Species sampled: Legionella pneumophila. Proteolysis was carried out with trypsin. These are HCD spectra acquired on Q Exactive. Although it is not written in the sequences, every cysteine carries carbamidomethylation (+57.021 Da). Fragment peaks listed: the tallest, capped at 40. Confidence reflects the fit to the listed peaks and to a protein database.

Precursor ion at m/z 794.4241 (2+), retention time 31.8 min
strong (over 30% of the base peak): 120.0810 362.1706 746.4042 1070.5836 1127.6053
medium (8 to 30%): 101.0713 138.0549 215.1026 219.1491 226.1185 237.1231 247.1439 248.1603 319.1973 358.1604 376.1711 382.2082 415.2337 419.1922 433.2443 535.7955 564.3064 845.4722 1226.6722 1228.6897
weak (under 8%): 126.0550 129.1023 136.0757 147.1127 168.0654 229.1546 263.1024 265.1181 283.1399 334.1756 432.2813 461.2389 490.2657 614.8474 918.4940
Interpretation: VDFVGPQVGQELATK, almost certain, 99%
Elemental formula: C71H114N18O23; Precursor error: +2.0 ppm; Intensity explained: 84%; Bonds covered: 10 of 14; Taxon: Legionella pneumophila; Measured neutral mass: 1586.834 Da
Assignments:
1127.6053: y11
120.0810: immonium F
362.1706: b3
746.4042: y7
1070.5836: y10
535.7955: y10²⁺
219.1491: internal FV-CO
845.4722: y8
215.1026: b2
433.2443: a4
247.1439: internal FV
419.1922: internal DFVG
319.1973: y3
1226.6722: y12
101.0713: immonium Q
248.1603: y2
382.2082: internal VGPQ
564.3064: y11²⁺
226.1185: internal PQ
147.1127: y1
129.1023: y1-H2O
263.1024: internal DF
283.1399: internal GPQ
432.2813: y4
461.2389: b4
334.1756: a3